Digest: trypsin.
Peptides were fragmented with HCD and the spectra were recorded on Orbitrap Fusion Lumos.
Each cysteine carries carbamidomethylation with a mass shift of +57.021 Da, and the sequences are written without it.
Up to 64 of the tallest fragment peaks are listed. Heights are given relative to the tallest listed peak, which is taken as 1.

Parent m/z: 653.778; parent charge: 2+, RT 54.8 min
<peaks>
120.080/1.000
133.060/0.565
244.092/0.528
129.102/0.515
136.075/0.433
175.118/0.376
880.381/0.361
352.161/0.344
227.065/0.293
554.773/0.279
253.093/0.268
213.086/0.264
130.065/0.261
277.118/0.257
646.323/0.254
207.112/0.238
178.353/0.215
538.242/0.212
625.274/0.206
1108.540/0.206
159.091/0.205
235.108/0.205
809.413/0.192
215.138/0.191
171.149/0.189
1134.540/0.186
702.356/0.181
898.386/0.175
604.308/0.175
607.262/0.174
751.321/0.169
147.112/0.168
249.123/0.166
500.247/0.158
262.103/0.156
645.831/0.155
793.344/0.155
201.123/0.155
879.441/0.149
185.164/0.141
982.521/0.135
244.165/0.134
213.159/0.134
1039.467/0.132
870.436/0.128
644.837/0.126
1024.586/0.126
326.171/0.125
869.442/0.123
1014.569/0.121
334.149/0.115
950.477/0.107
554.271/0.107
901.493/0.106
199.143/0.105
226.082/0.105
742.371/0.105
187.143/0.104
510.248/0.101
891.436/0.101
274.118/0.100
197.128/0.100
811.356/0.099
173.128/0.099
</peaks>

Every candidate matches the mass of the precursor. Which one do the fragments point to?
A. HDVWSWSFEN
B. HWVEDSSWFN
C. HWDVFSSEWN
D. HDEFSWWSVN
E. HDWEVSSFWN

A

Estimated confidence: 0.99
Annotated peaks:
120.080	imm F
133.060	y1
159.091	imm W
244.092	y2-H2O
253.093	b2
262.103	y2
334.149	b3-H2O
352.161	b3
510.248	a4
538.242	b4
607.262	b5-H2O
625.274	b5
793.344	b6-H2O
811.356	b6
880.381	b7-H2O
898.386	b7